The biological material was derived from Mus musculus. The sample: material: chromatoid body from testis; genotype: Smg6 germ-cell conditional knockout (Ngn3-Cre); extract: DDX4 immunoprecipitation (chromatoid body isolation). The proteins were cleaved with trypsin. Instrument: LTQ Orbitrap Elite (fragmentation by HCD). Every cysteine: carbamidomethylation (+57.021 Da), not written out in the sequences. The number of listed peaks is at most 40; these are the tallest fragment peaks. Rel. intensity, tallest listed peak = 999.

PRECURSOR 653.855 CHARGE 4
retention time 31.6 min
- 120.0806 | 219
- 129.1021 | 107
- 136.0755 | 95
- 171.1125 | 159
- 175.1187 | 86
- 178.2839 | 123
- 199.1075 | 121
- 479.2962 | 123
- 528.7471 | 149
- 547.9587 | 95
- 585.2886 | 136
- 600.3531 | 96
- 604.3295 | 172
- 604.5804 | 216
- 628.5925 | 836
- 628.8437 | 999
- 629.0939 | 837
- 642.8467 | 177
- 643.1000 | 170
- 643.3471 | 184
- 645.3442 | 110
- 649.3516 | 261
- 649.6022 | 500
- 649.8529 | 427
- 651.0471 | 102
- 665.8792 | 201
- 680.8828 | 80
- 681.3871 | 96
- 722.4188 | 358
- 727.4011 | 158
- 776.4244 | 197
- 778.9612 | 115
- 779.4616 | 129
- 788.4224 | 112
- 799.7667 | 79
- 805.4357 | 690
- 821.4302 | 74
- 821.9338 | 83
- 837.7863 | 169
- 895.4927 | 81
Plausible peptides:
1. TPSFNDRTHLLMLEATIREVLR (99%)
Molecular formula: C114H190N34O34S | Calculated mass: 2611.3904 Da | Backbone bonds with an ion: 11 of 21 | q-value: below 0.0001 | From protein: Steroid 17-alpha-hydroxylase/17,20 lyase (Cyp17a1, P27786) | Location: 340-361 | Protein's organism: Mus musculus | Neutral mass: 2611.391 Da | Order not shown by the fragments: N5-D6, R7-H9, L13-E14, A15-L21
Fragment annotation: 175.1187 (y1); 479.2962 (y8^2); 600.3531 (y10^2); 665.8792 (y11^2); 722.4188 (y12^2); 778.9612 (y13^2); 651.0471 (y16^3); 727.4011 (y18^3); 776.4244 (y19^3); 805.4357 (y20^3); 604.3295 (y20^4); 837.7863 (y21^3); 628.5925 (y21^4); 199.1075 (b2); 528.7471 (b9^2); 585.2886 (b10^2); 171.1125 (a2); 649.3516 (prec-H2O^4); 649.6022 (prec-NH3^4); 120.0806 (immonium F); 604.5804 (y20^4 13C); 628.8437 (y21^4 13C); 629.0939 (y21^4 13C2); 649.8529 (prec-NH3^4 13C); 779.4616 (y13^2 13C)